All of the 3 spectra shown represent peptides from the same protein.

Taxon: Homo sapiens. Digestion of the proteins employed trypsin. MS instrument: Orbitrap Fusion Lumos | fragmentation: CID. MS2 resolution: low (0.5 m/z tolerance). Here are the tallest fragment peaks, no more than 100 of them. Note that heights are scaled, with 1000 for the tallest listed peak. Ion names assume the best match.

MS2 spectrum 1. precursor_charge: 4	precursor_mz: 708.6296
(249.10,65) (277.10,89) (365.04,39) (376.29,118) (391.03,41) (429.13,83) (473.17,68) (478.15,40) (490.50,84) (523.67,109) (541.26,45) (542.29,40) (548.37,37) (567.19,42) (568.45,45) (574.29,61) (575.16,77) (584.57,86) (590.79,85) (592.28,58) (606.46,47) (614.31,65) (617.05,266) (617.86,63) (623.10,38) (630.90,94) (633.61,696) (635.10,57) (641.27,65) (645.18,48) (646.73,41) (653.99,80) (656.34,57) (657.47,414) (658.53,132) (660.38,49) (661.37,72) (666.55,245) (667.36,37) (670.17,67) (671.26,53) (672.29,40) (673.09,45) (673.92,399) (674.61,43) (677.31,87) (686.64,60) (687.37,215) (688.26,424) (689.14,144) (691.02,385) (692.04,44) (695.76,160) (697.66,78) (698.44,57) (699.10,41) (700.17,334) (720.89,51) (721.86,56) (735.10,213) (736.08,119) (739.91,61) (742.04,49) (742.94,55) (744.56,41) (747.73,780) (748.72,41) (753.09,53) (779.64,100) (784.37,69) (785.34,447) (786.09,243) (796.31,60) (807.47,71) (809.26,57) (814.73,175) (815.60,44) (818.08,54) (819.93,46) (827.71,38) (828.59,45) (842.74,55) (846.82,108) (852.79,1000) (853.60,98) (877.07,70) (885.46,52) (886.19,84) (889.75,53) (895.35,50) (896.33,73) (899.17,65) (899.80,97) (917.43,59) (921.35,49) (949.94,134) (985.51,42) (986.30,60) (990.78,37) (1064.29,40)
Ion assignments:
ion	m/z
y1	376.29
y4	687.37
y7^2	617.05
y8^2	666.55
y9^2	735.10
y12^3	590.79
y14^2	949.94
y14^3	633.61
y15^3	657.47
y16^3	691.02
y18^3	747.73
y20^3	814.73
y21^3	852.79
b2	277.10
b4	478.15
b5	592.28
b6-NH3	688.26
a2	249.10
a6	677.31
b6-NH3 M+1	689.14
Leading candidate: FENSNIGTAGASDVHVTSK(+229.16)PVDK(+229.16)
How sure: 99%

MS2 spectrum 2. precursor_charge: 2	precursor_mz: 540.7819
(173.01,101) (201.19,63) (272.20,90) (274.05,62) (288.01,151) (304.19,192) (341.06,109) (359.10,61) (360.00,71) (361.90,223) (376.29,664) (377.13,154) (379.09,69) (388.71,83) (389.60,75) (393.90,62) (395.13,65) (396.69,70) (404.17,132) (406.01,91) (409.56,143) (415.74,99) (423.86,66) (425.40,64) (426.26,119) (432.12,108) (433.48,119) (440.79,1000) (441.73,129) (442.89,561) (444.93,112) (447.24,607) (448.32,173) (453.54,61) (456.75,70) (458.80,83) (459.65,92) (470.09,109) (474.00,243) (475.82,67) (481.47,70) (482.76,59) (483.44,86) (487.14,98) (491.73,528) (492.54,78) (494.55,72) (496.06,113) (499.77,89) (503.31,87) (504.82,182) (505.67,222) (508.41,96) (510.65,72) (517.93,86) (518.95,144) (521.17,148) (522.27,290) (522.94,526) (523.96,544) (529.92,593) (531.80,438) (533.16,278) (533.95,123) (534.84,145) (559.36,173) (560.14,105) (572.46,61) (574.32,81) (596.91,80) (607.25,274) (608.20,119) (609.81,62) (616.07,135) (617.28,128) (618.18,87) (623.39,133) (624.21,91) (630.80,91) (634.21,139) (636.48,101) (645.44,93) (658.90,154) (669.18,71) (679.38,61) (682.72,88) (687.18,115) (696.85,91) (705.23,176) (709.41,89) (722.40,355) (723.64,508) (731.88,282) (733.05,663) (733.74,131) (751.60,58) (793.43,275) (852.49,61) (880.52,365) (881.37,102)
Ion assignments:
ion	m/z
y1	376.29
y2	447.24
y3	607.25
y4	722.40
y5	793.43
y6	880.52
y6^2	440.79
b2	201.19
b3	288.01
b4	359.10
b6	634.21
b7	705.23
prec-H2O^2	531.80
y1 M+1	377.13
y2 M+1	448.32
y3 M+1	608.20
y6 M+1	881.37
Leading candidate: SISADC(+57.02)AK(+229.16)
How sure: 99%

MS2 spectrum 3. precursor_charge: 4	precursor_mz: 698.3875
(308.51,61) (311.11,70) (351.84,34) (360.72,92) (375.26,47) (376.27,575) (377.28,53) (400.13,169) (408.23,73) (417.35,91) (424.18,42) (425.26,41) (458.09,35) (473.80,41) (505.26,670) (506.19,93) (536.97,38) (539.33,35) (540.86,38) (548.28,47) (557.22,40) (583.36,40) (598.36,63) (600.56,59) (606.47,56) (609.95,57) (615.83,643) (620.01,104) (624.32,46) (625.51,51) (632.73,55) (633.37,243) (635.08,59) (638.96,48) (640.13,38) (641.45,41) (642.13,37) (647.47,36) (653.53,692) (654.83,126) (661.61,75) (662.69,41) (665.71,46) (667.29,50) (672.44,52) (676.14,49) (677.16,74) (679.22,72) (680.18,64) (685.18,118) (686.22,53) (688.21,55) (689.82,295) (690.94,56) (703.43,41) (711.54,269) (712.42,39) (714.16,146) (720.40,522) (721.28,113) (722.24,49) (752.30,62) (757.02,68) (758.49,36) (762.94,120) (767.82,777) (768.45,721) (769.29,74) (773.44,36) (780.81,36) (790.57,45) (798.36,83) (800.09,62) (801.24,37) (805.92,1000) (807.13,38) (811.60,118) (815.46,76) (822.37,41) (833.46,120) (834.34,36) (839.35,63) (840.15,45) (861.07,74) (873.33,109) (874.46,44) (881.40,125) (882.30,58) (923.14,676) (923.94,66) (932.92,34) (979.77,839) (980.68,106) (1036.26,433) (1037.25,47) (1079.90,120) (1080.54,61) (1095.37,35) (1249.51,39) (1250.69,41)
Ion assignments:
ion	m/z
y1	376.27
y2	505.26
y3	633.37
y4	720.40
y4^2	360.72
y5	833.46
y12^2	798.36
b3	400.13
b9	1080.54
b11^2	654.83
b12^2	711.54
b13^2	767.82
b16^2	923.14
b16^3	615.83
b17^2	979.77
b17^3	653.53
b18^2	1036.26
b19^2	1079.90
b20^3	762.94
b21^3	805.92
y5-H2O	815.46
y5^2 or b7-H2O^2	417.35
y1 M+1	377.28
y2 M+1	506.19
y4 M+1	721.28
Leading candidate: RENISHNTQDILIPNVLLSQEK(+229.16)
How sure: 99%

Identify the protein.
A-kinase anchor protein 13 (AKAP13, Q12802).